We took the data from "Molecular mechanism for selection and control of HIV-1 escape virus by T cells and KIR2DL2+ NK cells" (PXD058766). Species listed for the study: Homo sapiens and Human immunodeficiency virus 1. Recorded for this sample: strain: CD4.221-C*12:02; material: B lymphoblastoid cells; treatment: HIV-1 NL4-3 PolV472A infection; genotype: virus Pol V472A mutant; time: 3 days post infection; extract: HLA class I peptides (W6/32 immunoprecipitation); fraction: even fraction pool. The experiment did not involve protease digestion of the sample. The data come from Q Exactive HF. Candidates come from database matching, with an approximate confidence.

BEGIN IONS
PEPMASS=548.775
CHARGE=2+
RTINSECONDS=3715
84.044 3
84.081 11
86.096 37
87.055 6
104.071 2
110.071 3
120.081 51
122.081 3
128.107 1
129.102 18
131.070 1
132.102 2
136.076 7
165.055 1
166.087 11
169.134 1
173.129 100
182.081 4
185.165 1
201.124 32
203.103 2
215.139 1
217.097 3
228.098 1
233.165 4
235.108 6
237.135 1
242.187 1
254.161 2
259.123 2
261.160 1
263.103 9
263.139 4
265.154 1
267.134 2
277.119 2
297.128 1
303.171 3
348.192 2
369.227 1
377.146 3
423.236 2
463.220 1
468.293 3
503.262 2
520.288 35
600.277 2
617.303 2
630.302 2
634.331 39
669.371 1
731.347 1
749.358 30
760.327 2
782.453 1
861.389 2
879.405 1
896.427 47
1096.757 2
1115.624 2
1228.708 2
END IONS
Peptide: SLFDNPRTF - 0.99
PTMs: none
Monoisotopic mass: 1095.5349 Da
Share of listed intensity explained: 81%
Cleavages seen: 7 of 8
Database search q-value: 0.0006
From protein: ATP-dependent DNA helicase DDX31 (DDX31, Q9H8H2)
Position in protein: 112-120
Precursor neutral mass: 1095.535 Da
Order taken from the database: S1-L2
Labelled peaks: y1 (166.087), y2 (267.134), y3 (423.236), y4 (520.288), y5 (634.331), y6 (749.358), y7 (896.427), b2 (201.124), b3 (348.192), b4 (463.220), y4-17 (503.262), y5-17 (617.303), y6-18 (731.347), y7-17 (879.405), a2 (173.129), int. LF-28 (233.165), int. FD-28 (235.108), int. PR (254.161), int. LF (261.160), int. FD (263.103), int. FDN (377.146), immonium L/I (86.096), immonium N (87.055), immonium F (120.081)